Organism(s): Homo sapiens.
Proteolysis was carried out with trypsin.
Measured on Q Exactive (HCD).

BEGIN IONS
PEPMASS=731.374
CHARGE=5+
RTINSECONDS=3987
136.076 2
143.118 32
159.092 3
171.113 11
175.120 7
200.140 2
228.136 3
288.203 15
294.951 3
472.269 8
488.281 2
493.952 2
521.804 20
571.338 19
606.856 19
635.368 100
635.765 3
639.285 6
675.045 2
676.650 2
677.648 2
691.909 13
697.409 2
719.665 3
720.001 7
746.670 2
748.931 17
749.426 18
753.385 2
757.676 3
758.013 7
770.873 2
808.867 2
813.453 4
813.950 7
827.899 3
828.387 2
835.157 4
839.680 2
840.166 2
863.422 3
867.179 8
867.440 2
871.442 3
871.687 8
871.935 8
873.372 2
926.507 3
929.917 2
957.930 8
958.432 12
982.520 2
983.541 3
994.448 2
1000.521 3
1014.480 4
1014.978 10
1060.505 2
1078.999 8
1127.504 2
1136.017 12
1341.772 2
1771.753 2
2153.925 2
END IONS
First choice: GLENTLHDAKHWHDMELQ(deam)NLGAVVGRLEAELR
Match probability: 0.55
Also possible: GLENTLHDAKHWHDMELQN(deam)LGAVVGRLEAELR [0.25]; GLEN(deam)TLHDAKHWHDMELQNLGAVVGRLEAELR [0.05]
Too few site-determining ions to place the modification firmly.
Protein: Phakinin (BFSP2, Q13515) | Species: Homo sapiens | Precursor neutral mass: 3651.834 Da
Marked peaks, taking the likeliest candidate: {"y12^2": 635.368, "a2": 143.118, "y9^2": 521.804, "y10^2": 571.338, "y11^2": 606.856, "y14^2 isotope": 749.426, "y14^2": 748.931, "y2": 288.203, "y13^2": 691.909, "b19^2": 1136.017, "b16^2 isotope": 958.432, "b2": 171.113, "y8^2": 472.269, "b18^2": 1078.999, "b16^2": 957.930, "b18^3 isotope": 720.001, "y15^2 isotope": 813.950, "y1": 175.120, "b19^3 isotope": 758.013, "y15^2": 813.453, "b17^2": 1014.480, "b18^3": 719.665, "b19^3": 757.676, "imm. W": 159.092, "y8-NH3": 926.507, "NL internal": 228.136, "AK internal": 200.140, "b19-NH3^2": 1127.504, "y4": 488.281, "b17^3": 676.650}